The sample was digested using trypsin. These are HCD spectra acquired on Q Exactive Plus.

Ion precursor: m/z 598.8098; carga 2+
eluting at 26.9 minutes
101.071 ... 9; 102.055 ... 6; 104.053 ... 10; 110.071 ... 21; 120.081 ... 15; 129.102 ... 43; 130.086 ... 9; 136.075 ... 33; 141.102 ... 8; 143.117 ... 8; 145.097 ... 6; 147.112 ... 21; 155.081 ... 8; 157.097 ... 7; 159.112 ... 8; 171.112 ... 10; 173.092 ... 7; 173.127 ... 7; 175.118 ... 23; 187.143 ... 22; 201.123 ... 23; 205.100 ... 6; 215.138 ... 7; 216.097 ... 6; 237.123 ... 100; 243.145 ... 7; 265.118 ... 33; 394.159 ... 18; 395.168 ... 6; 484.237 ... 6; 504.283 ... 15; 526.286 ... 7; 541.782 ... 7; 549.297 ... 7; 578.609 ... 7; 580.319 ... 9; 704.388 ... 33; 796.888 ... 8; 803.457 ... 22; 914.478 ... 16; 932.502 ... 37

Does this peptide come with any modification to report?
Reportable modification: yes; a diglycine remnant of ubiquitin on K7.

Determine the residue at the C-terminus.
Residue: lysine (K).

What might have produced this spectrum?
{"TYEVSLK(+114.04)DK": 0.99}

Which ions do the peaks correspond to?
102.06 [immonium E]; 129.10 [y1-H2O]; 130.09 [y1-NH3]; 136.08 [immonium Y]; 147.11 [y1]; 173.13 [internal-SL-CO]; 201.12 [internal-SL]; 237.12 [a2]; 265.12 [b2]; 394.16 [b3]; 504.28 [y3]; 704.39 [y5]; 803.46 [y6]; 914.48 [y7-H2O]; 932.50 [y7]

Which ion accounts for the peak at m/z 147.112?
What appears at m/z 147.112 is y1, namely the last residue (K), charge 1+.

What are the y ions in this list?
y1, y3, y5, y6 and y7.